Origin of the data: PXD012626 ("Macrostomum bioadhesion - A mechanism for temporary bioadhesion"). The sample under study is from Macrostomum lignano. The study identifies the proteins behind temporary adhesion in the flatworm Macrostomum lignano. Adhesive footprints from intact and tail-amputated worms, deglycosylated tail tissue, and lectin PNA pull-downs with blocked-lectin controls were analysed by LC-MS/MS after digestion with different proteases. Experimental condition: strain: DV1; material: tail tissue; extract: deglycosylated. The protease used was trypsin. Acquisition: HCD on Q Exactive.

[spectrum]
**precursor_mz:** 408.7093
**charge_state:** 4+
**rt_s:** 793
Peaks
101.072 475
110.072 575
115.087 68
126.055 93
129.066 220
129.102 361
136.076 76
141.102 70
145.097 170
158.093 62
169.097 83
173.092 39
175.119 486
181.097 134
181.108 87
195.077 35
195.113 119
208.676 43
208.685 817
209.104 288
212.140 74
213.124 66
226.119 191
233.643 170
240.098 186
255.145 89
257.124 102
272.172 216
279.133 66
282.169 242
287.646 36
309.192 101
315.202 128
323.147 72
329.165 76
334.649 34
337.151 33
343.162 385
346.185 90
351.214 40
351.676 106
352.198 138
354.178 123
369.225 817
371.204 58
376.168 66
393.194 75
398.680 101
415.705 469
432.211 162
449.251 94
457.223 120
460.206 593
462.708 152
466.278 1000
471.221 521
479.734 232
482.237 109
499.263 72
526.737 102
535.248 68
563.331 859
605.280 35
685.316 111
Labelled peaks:
466.28: y4
563.33: y5
369.23: y3
460.21: b5
110.07: imm(H)
471.22: b9^2
175.12: y1
101.07: imm(Q)
343.16: b7^2
209.10: b2
282.17: y5^2
129.07: int(AG)
272.17: y2
226.12: int(PQ)
233.64: y4^2
432.21: a5
462.71: b9-NH3^2
352.20: y3-NH3
354.18: int(PQQ)
195.11: int(PP)
685.32: b7
482.24: int(PQQQ)
526.74: b10-NH3^2
257.12: int(QQ)
398.68: b8-NH3^2
449.25: y4-NH3
255.15: y2-NH3
181.11: a2
323.15: b4
535.25: b10^2
279.13: b6^2
158.09: y1-NH3
351.21: y3-H2O
334.65: b7-NH3^2
First choice: HAGGHPQQQQPPPPR [firm, 99%]
Mods: none; Molecular formula: C70H106N26O20; Bond coverage: 11 of 14; Cleavage: one end was not made by the enzyme